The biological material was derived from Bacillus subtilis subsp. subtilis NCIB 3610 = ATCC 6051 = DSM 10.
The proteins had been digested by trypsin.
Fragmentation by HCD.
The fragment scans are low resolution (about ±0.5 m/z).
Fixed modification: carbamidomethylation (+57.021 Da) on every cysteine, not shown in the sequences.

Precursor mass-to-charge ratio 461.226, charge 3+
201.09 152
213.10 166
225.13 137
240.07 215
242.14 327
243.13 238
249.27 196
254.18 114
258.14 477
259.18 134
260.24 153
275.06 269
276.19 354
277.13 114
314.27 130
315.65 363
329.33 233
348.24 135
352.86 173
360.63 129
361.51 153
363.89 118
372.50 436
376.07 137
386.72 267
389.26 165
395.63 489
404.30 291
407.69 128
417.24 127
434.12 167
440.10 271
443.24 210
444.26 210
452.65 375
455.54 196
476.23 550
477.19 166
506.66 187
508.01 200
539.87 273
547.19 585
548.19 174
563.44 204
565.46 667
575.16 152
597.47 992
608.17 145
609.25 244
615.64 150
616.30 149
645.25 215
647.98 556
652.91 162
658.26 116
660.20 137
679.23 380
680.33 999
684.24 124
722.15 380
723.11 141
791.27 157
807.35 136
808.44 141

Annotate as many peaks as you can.
y2 (276.19) | y3 (389.26) | y4 (476.23) | y5 (547.19) | y6 (660.20) | y7 (807.35) | y7++ (404.30) | y9++ (539.87) | y10++ (597.47) | y11++ (647.98) | b5 (575.16) | b6 (722.15) | b6++ (361.51) | y4 13C (477.19) | y5 13C (548.19) | b6 13C (723.11)

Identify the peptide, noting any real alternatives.
STDRDM[Oxidation]IASLEK (prob. 0.99)

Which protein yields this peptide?
Pyruvate kinase (pyk, P80885), residues 514 to 525.

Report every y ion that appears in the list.
y2, y3, y4, y5, y6, y7, y9, y10 and y11.